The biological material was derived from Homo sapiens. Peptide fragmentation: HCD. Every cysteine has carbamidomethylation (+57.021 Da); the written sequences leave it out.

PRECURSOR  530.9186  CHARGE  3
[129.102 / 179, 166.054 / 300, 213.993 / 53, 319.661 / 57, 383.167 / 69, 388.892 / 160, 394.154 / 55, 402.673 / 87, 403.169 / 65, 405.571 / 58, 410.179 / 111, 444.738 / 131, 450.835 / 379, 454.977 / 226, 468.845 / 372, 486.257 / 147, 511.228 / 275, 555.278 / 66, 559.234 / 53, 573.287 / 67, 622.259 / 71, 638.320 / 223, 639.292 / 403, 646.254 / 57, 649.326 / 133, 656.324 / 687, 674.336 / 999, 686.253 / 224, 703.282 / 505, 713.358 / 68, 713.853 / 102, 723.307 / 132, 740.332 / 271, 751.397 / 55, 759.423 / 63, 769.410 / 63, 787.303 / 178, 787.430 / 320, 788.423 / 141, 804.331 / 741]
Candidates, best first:
#1 KLEDSTITGSHQQM[Oxidation] | 99%
Modifications: oxidation on M14; Formula: C64H107N19O26S; Monoisotopic mass: 1589.7355 Da; Precursor neutral mass: 1589.734 Da; Residues the ladder does not order: K1-D4, H11-Q12
Peak labels: 166.054 [y1] | 383.167 [int. TGSH] | 394.154 [y7-NH3(2+)] | 402.673 [y7(2+)] | 410.179 [int. GSHQ] | 444.738 [b8(2+)] | 486.257 [b4] | 555.278 [b5-H2O] | 559.234 [y4] | 573.287 [b5] | 646.254 [y5] | 649.326 [b12(2+)] | 656.324 [b6-H2O] | 674.336 [b6] | 686.253 [y6-NH3] | 703.282 [y6] | 713.358 [b13(2+)] | 723.307 [y13-NH3(2+)] | 740.332 [y7-CH4SO] | 759.423 [a7] | 769.410 [b7-H2O] | 787.303 [y7-NH3] | 787.430 [b7] | 804.331 [y7]